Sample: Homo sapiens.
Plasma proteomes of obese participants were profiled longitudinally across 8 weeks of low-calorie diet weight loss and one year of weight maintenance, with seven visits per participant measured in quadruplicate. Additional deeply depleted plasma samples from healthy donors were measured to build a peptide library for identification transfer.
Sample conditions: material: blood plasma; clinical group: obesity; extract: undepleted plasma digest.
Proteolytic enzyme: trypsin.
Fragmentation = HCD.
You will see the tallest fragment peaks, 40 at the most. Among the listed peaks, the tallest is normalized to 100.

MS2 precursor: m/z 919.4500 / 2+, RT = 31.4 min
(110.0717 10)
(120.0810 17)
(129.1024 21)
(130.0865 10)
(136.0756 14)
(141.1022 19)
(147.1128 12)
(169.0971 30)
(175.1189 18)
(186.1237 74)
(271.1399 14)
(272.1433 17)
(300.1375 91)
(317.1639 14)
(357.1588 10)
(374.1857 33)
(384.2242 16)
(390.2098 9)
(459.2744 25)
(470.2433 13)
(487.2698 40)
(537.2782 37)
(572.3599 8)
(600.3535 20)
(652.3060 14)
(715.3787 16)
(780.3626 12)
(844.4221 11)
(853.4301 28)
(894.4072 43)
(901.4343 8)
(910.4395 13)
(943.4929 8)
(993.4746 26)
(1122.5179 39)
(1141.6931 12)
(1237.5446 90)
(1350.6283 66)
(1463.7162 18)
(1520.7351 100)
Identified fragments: 120.0810 = immonium F, 175.1189 = y_1, 186.1237 = internal KG, 300.1375 = b_2-H2O, 357.1588 = b_3-H2O, 390.2098 = y_3, 470.2433 = b_4-H2O, 537.2782 = y_4, 652.3060 = y_5, 780.3626 = y_6, 894.4072 = y_7, 910.4395 = p-H2O++, 993.4746 = y_8, 1122.5179 = y_9, 1237.5446 = y_10, 1350.6283 = y_11, 1463.7162 = y_12, 1520.7351 = y_13
Leading candidate: (ac)-M(ox)KGLIDEVNQDFTNR
Posterior probability: 90%
Close rivals: none found
Calculated mass: 1836.8676 Da | Mass error: +9.7 ppm | Explained intensity: 64% | Bond coverage: 12 of 14 | Source protein: Fibrinogen alpha chain (FGA, P02671) | Protein positions: 70-84 | Measured neutral mass: 1836.885 Da | Order not shown by the fragments: M1-K2, T13-N14